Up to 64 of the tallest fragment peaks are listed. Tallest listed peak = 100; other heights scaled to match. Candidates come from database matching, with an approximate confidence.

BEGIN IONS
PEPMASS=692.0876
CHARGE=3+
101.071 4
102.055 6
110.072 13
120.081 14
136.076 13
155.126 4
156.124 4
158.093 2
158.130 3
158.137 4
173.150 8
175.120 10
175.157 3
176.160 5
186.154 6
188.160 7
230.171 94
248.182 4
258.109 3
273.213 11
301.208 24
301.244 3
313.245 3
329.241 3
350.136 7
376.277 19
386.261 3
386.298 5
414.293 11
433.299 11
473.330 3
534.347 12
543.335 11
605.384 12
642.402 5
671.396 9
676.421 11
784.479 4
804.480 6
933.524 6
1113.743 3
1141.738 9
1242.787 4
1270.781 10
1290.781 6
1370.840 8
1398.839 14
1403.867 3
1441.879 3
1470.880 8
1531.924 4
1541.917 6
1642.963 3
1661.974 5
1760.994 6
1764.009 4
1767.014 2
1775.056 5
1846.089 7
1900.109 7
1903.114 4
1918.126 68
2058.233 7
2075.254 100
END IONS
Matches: {"(+229.16)-AIEQLK(+229.16)EQAATGK(+229.16)": "near certain"}
PTMs: a TMT 6/10/11-plex tag on the N-terminus, a TMT 6/10/11-plex tag on K6 and a TMT 6/10/11-plex tag on K13; Formula: C83[13C]12H163N20[15N]3O27; Calculated monoisotopic mass: 2073.2402 Da; Matched intensity: 47%; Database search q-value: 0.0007; From protein: Eukaryotic translation initiation factor 2A (EIF2A, Q9BY44); Protein's organism: Homo sapiens; Measured neutral mass: 2073.241 Da
Peaks accounted for:
101.071	immonium Q
102.055	immonium E
230.171	tag ion
273.213	a1
301.208	b1
376.277	y1
386.298	a2
414.293	b2
433.299	y2
534.347	y3
543.335	b3
605.384	y4
671.396	b4
676.421	y5
784.479	b5
804.480	y6
933.524	y7
1113.743	a6
1141.738	b6
1242.787	a7
1270.781	b7
1290.781	y8
1370.840	a8
1398.839	b8
1403.867	y9
1531.924	y10
1642.963	y11-H2O

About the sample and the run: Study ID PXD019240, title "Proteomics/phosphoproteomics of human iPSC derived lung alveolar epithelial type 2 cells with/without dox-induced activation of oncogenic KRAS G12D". Sample organism: Homo sapiens. Experimental condition: strain: iPSC line with NKX2-1 GFP and SFTPC tdTomato reporters; material: iPSC-derived alveolar epithelial type 2 cells; genotype: doxycycline-inducible KRAS G12D in AAVS1; extract: whole proteome; tmt mix: doxycycline vs vehicle. The digest was prepared with trypsin. MS used: Q Exactive HF-X. Peaks come from MaxQuant's processed lists, in which most multiply charged fragments are given as 1+.